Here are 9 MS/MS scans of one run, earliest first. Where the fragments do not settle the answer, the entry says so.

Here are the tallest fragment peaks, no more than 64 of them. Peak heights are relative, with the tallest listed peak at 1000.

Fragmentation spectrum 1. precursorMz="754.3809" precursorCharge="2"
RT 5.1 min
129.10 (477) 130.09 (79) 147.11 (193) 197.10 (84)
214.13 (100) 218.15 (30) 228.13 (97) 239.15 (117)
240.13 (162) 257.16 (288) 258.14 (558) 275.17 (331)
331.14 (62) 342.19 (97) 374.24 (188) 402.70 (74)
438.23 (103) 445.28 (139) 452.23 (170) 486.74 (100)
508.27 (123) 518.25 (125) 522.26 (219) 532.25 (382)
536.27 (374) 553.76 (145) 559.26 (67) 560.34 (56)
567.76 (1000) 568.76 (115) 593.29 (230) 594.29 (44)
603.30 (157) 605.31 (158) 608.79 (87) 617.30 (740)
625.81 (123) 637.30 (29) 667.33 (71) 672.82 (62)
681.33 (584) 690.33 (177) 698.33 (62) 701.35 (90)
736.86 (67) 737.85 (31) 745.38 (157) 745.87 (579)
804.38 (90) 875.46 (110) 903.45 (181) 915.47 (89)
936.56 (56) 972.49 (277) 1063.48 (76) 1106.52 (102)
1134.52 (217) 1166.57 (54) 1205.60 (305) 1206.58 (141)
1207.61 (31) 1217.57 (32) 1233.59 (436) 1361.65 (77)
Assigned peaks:
y1	147.11
y2	275.17
y3	374.24
y4	445.28
y5	605.31
y8	915.47
y9	972.49
y9^2+	486.74
y10	1166.57
b2	214.13
b3	342.19
b4	536.27
b5	593.29
b7	804.38
b7^2+	402.70
b8	903.45
b8^2+	452.23
b9	1063.48
b9^2+	532.25
b10	1134.52
b10^2+	567.76
b11	1233.59
b11^2+	617.30
b12	1361.65
b12^2+	681.33
y1-H2O	129.10
y1-NH3	130.09
y2-H2O	257.16
y2-NH3	258.14
b2-NH3	197.10
b10-NH3^2+	559.26
b11-NH3^2+	608.79
a4	508.27
a8	875.46
a11	1205.60
prec-H2O^2+	745.38
prec-NH3^2+	745.87
internal VQ	228.13
internal VC(+57.02)A	331.14
Suggested sequence: GRQH(+57.02)GPNVC(+57.02)AVQK (high, 90%)
Protein's organism: Homo sapiens

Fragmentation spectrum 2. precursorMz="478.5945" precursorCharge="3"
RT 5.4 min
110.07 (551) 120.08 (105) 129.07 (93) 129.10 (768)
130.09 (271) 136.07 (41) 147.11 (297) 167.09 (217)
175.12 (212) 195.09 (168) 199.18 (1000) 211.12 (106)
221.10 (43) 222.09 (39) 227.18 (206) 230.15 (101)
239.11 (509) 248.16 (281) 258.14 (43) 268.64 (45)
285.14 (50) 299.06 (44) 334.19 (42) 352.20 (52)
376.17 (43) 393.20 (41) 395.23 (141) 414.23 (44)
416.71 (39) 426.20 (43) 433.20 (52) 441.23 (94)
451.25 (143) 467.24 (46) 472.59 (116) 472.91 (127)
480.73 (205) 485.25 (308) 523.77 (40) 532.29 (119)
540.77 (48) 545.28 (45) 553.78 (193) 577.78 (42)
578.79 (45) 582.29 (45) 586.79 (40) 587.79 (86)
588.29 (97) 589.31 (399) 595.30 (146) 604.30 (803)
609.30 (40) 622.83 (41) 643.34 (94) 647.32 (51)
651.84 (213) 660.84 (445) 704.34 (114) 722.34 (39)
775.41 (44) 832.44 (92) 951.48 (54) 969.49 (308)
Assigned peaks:
y1	147.11
y2	248.16
y3	395.23
y4	532.29
y5	647.32
y6	775.41
y7	969.49
y7^2+	485.25
y8^2+	553.78
y9^2+	604.30
y10^2+	660.84
b2	227.18
y1-H2O	129.10
y1-NH3	130.09
y2-H2O	230.15
y7-H2O	951.48
y9-H2O^2+	595.30
y10-H2O^2+	651.84
a2	199.18
prec-H2O^3+	472.59
prec-NH3^3+	472.91
internal TH-CO	211.12
internal TH-H2O	221.10
internal TH	239.11
internal HF	285.14
internal LTH-H2O	334.19
internal LTH	352.20
internal THH(+57.02)	433.20
imm H	110.07
imm F	120.08
Suggested sequence: LLTHH(+57.02)KDHFTK (low, 40%); alternatively LLTHHKDH(+57.02)FTK (very low, 25%); alternatively LLTHHK(+57.02)DHFTK (very low, 5%); alternatively other (very low, 30%)
The peaks do not settle the modification site.

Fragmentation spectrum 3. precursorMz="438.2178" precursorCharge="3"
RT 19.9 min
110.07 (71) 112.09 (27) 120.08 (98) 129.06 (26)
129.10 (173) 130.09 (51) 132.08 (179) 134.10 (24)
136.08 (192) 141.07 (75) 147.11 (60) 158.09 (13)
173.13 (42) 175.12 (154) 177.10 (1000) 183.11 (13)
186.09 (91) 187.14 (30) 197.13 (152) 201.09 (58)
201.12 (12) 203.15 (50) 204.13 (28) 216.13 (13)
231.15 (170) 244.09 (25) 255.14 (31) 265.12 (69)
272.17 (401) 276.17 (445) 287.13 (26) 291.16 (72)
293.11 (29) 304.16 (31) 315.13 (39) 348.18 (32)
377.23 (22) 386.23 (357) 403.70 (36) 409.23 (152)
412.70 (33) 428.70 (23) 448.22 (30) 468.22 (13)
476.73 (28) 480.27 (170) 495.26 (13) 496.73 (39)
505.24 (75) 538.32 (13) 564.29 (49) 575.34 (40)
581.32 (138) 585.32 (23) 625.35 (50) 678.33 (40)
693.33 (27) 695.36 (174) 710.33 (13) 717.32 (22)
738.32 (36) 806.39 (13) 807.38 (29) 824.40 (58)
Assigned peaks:
y1	175.12
y2	272.17
y3	409.23
y4	480.27
y5	581.32
y5^2+	291.16
y6	695.36
y6^2+	348.18
y7	824.40
y7^2+	412.70
y8^2+	448.22
y9^2+	476.73
y10^2+	505.24
b2	304.16
y1-NH3	158.09
y2-NH3	255.14
y5-NH3	564.29
y6-NH3	678.33
y7-H2O	806.39
y7-NH3	807.38
y7-H2O^2+	403.70
y9-NH3^2+	468.22
y10-NH3^2+	496.73
a1	177.10
a2	276.17
internal GA	129.06
internal GGA	186.09
internal AE	201.09
internal EN	244.09
internal NTA	287.13
internal AEN	315.13
imm H	110.07
imm R-NH3	112.09
imm F	120.08
Suggested sequence: (+57.02)-FVGGAENTAHPR (moderate, 75%); alternatively other (very low, 25%)

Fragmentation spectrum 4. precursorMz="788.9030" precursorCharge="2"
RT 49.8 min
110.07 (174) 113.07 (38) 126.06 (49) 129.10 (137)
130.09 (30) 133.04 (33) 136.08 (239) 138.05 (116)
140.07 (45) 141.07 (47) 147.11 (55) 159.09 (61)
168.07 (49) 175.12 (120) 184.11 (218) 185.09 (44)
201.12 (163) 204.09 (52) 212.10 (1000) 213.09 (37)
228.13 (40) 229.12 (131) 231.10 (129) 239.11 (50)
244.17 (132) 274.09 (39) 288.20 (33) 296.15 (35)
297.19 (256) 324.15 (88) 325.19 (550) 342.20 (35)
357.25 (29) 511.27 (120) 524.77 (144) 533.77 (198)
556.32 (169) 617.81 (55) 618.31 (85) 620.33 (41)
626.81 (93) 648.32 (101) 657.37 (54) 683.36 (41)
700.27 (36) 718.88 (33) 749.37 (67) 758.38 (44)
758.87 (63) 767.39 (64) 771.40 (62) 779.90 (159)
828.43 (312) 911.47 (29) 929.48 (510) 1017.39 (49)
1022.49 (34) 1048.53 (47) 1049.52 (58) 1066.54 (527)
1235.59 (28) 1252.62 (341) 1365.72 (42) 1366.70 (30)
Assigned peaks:
y1	175.12
y5	556.32
y6	657.37
y8	828.43
y9	929.48
y10	1066.54
y10^2+	533.77
y11	1252.62
y11^2+	626.81
y12^2+	683.36
y13^2+	718.88
b1	141.07
b2	212.10
b3	325.19
b4	511.27
b5	648.32
b6	749.37
y9-H2O	911.47
y10-H2O	1048.53
y10-H2O^2+	524.77
y11-NH3	1235.59
y11-H2O^2+	617.81
a1	113.07
a2	184.11
a3	297.19
a5	620.33
prec-H2O^2+	779.90
internal QV	228.13
internal HT	239.11
internal WH-CO	296.15
internal WH	324.15
imm H	110.07
imm W	159.09
y10-H2O 13C	1049.52
Suggested sequence: (+26.02)-NALWHTGNTPGQVR (high, 90%)

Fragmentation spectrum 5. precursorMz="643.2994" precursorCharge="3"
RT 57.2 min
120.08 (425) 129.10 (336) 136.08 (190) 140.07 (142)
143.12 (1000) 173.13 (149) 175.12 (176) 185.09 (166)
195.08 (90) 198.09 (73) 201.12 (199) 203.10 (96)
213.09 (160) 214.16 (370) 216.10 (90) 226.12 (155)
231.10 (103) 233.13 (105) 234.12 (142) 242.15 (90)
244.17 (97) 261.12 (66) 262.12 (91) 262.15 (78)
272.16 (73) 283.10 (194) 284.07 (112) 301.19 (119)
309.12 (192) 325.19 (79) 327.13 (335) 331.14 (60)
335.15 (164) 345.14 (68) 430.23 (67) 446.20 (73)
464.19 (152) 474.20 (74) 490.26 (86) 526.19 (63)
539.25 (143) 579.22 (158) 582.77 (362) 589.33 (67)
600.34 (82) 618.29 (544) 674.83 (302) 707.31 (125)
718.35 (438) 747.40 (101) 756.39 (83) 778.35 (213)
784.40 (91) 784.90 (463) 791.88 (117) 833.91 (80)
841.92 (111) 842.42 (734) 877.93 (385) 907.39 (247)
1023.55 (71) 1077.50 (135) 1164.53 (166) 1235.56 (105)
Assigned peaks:
y1	175.12
y2	335.15
y3	464.19
y4	579.22
y5	707.31
y6	778.35
y7	907.39
y9	1077.50
y9^2+	539.25
y10	1164.53
y10^2+	582.77
y11	1235.56
y11^2+	618.29
y13^2+	718.35
y14^2+	791.88
b2	231.10
b3	345.14
b2-H2O	213.09
b3-H2O	327.13
b4-H2O	474.20
a2	203.10
internal SL-CO	173.13
internal TN-H2O	198.09
internal SL	201.12
internal TN	216.10
internal NF-CO	234.12
internal NF	262.12
internal SLA	272.16
imm F	120.08
Suggested sequence: ETNFSLASGLEAKDEC(+57.02)R with an M+1 precursor (very high, 99%)
Protein's organism: Homo sapiens

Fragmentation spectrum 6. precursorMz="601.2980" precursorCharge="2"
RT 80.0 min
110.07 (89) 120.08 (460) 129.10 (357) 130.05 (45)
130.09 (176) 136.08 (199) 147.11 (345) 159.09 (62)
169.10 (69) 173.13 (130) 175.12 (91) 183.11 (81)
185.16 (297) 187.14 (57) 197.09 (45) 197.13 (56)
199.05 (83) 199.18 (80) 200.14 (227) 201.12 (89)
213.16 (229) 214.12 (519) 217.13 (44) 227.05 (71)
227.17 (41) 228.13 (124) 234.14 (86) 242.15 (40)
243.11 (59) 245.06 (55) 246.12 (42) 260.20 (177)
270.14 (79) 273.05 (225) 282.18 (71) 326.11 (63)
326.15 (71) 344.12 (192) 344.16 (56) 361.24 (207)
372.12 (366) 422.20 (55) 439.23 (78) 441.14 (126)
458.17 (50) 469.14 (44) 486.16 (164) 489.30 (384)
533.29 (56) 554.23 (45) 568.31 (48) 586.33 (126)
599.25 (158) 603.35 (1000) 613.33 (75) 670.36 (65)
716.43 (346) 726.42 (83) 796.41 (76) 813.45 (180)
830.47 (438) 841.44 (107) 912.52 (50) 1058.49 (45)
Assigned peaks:
y1	147.11
y2	260.20
y3	361.24
y5	489.30
y6	603.35
y7	716.43
y8	830.47
b2	273.05
b3	372.12
b4	486.16
b5	599.25
y1-H2O	129.10
y1-NH3	130.09
y8-NH3	813.45
y9-NH3	912.52
b4-NH3	469.14
a2	245.06
a3	344.12
a4	458.17
internal NI-CO	200.14
internal VN	214.12
internal NI	228.13
internal NGA	243.11
internal NGAT	344.16
Suggested sequence: C(+39.99)EVNINGATLK (moderate, 75%); alternatively other (very low, 25%)

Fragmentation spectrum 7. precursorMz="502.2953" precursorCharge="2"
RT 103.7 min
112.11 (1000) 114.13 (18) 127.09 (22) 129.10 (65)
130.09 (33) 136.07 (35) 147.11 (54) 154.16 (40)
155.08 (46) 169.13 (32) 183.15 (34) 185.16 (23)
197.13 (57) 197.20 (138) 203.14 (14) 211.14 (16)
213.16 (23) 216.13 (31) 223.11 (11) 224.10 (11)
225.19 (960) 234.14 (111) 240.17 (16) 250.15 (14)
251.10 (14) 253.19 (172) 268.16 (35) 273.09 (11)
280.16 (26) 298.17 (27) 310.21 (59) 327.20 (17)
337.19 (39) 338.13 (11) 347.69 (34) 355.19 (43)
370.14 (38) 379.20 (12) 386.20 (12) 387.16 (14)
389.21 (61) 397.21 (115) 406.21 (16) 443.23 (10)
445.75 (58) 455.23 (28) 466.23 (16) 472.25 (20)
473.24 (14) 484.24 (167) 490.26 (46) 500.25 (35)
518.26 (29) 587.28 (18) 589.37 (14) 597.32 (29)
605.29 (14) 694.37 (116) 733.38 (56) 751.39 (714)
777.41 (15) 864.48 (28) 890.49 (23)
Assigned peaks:
y1	147.11
y2	234.14
y3	397.21
y4	484.24
y5	597.32
y6	694.37
y6^2+	347.69
y7	751.39
y8	864.48
b2	253.19
b3	310.21
y1-H2O	129.10
y1-NH3	130.09
y2-H2O	216.13
y3-H2O	379.20
y4-H2O	466.23
y7-H2O	733.38
b6-H2O	589.37
a1	112.11
a2	225.19
internal GP-CO	127.09
internal GP	155.08
internal PL-CO	183.15
internal PL	211.14
internal SY-CO	223.11
internal SY	251.10
internal LGP	268.16
internal PLS-H2O	280.16
internal PLS	298.17
internal SYS	338.13
internal GPLS	355.19
imm Y	136.07
Suggested sequence: (+26.02)-ILGPLSYSK (moderate, 75%); alternatively other (very low, 25%)

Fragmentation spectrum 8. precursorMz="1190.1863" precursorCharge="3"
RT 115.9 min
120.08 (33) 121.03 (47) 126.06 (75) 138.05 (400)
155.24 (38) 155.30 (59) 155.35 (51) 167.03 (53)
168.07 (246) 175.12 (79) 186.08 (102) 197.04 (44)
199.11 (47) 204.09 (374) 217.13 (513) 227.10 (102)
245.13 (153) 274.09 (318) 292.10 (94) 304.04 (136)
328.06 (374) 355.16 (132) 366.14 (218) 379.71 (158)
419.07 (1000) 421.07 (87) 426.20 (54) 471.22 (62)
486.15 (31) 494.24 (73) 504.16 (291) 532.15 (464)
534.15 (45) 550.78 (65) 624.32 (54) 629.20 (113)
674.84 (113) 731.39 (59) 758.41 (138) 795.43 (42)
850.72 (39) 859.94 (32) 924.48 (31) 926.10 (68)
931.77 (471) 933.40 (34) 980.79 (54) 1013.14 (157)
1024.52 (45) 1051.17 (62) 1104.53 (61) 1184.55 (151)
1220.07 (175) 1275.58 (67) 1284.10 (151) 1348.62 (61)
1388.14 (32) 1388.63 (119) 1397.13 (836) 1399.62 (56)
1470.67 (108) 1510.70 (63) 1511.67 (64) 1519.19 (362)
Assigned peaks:
y1	175.12
y6	758.41
y6^2+	379.71
y8^2+	494.24
y9^2+	550.78
y10^2+	624.32
y11^2+	674.84
y12^2+	731.39
y13^2+	795.43
y15^2+	924.48
y17^2+	1024.52
y18^2+	1104.53
y19^2+	1184.55
y20^2+	1220.07
y21^2+	1284.10
y22^2+	1348.62
y23^2+	1397.13
y24^2+	1470.67
y25^2+	1519.19
b2	304.04
b3	419.07
b4	532.15
b5	629.20
y21-NH3^2+	1275.58
y23-H2O^2+	1388.14
y23-NH3^2+	1388.63
a4	504.16
internal PE-CO	199.11
internal PF-CO	217.13
internal PE	227.10
internal PF	245.13
internal PEQ	355.16
internal PEQA	426.20
internal PFPE	471.22
imm F	120.08
Suggested sequence: C(+39.99)C(+57.02)DLPFPEQAC(+57.02)C(+57.02)AEEEKLTFINDLC(+57.02)GPRR (high, 90%)
Protein's organism: Homo sapiens

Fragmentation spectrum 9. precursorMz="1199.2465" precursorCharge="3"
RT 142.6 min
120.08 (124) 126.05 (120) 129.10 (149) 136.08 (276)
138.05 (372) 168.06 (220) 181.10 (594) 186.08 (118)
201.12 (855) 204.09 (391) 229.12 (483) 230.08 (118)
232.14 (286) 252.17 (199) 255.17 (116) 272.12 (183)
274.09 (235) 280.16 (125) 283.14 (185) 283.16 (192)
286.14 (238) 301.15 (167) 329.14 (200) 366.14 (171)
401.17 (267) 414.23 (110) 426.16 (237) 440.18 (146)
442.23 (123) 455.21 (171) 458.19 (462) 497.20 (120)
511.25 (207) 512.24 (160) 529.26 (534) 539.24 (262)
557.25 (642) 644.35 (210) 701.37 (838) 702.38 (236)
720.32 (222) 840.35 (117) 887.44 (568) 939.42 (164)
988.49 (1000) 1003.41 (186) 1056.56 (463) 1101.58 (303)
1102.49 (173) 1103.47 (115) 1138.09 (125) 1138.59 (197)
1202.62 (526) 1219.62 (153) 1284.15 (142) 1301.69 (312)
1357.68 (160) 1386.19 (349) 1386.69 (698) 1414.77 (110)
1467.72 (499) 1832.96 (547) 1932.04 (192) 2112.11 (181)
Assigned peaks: -
Suggested sequence: not identified

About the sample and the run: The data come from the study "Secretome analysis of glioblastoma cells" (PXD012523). Sampled organism(s): Homo sapiens. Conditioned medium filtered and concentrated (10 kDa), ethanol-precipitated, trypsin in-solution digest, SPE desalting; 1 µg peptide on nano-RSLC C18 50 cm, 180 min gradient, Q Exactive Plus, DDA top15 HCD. Recorded for this sample: strain: LN308 glioblastoma cell line; material: conditioned medium (secretome); medium: serum-free DMEM; extract: ethanol-precipitated proteins, tryptic digest. Digestion was done with trypsin. Fragmentation = HCD.